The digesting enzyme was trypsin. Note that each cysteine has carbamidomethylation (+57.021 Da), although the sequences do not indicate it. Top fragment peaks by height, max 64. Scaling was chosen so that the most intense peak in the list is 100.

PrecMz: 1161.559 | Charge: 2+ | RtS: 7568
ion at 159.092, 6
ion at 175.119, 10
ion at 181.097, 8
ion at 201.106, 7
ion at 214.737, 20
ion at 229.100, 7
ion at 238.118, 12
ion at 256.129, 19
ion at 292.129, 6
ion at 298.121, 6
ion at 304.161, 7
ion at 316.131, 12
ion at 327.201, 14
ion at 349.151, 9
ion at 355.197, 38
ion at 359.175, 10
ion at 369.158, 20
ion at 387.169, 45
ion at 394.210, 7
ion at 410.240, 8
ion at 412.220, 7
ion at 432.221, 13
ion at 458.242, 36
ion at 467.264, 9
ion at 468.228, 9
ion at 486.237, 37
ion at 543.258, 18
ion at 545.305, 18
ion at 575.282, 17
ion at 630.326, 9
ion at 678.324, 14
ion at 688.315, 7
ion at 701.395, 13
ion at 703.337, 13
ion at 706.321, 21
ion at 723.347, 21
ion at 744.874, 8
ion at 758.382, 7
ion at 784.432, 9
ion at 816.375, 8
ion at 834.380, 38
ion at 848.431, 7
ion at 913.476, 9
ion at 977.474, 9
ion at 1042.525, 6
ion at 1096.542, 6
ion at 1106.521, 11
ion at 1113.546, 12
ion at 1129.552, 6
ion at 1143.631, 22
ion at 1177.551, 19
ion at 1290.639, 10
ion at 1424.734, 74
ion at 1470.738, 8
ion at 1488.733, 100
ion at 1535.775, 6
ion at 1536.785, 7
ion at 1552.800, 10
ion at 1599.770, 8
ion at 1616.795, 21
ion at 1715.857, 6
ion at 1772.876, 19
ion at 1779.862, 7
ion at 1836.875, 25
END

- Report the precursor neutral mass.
  It is 2321.103 Da, since (m/z − 1.00728) × 2 gives that value.

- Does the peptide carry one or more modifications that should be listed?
  Yes. Present: oxidation on M15.

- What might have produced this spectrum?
  MPSAVGYQPTLAEEM[Oxidation]GVLQER, very strong, 99%

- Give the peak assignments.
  {"y1": 175.119, "a2": 201.106, "b2": 229.100, "internal-PSA-H2O": 238.118, "internal-PSA": 256.129, "internal-YQ": 292.129, "b3-H2O": 298.121, "y2": 304.161, "b3": 316.131, "internal-GYQ": 349.151, "internal-PSAV": 355.197, "a4": 359.175, "b4-H2O": 369.158, "b4": 387.169, "internal-PSAVG": 412.220, "y3": 432.221, "a5": 458.242, "b5-H2O": 468.228, "b5": 486.237, "b6": 543.258, "y4": 545.305, "internal-PSAVGY": 575.282, "a7": 678.324, "b7-H2O": 688.315, "y6": 701.395, "b7": 706.321, "y13²⁺": 744.874, "y7-CH4SO": 784.432, "b8-H2O": 816.375, "b8": 834.380, "y7": 848.431, "y8-CH4SO": 913.476, "y8": 977.474, "y9": 1106.521, "y10-CH4SO": 1113.546, "p-CH4SO²⁺": 1129.552, "y10": 1177.551, "y11": 1290.639, "y13-CH4SO": 1424.734, "y13-H2O": 1470.738, "y13": 1488.733, "y14-CH4SO": 1552.800, "y14-NH3": 1599.770, "y14": 1616.795, "y15-CH4SO": 1715.857, "y16-CH4SO": 1772.876, "y15": 1779.862, "y16": 1836.875}

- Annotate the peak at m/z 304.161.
  The peak at m/z 304.161 comes from y2, that is, the last 2 residues (ER), charge 1+.